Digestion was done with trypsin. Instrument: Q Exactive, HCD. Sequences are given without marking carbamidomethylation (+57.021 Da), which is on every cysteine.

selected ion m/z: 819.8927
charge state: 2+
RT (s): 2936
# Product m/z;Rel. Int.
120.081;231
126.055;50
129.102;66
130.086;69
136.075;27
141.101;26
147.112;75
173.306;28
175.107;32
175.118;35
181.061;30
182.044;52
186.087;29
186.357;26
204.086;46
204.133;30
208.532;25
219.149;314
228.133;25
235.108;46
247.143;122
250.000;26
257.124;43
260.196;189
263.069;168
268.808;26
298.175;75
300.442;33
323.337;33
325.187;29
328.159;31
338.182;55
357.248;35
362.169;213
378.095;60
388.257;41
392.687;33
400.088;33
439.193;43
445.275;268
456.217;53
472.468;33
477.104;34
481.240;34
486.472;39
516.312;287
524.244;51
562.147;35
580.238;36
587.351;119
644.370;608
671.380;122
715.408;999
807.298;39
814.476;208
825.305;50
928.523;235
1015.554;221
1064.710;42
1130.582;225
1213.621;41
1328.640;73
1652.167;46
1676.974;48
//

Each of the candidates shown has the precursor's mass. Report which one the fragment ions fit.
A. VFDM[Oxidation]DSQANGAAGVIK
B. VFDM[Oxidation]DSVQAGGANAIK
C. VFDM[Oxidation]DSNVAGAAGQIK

The answer is C. Matching the b and y ions to the spectrum gives 7 for A, 9 for B and 15 for C.

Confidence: 0.99
Ion assignments: immonium F (120.081) | y1-H2O (129.102) | y1-NH3 (130.086) | y1 (147.112) | internal GQ (186.087) | a2 (219.149) | internal VAG (228.133) | b2 (247.143) | internal AGQ (257.124) | y2 (260.196) | internal DM[Oxidation] (263.069) | internal AAGQ (328.159) | b3 (362.169) | internal DM[Oxidation]D (378.095) | y3 (388.257) | y4 (445.275) | y5 (516.312) | y6 (587.351) | y7 (644.370) | y8 (715.408) | b7-H2O (807.298) | y9 (814.476) | b7 (825.305) | y10 (928.523) | y11 (1015.554) | y12 (1130.582) | y13-CH4SO (1213.621) | y14-CH4SO (1328.640)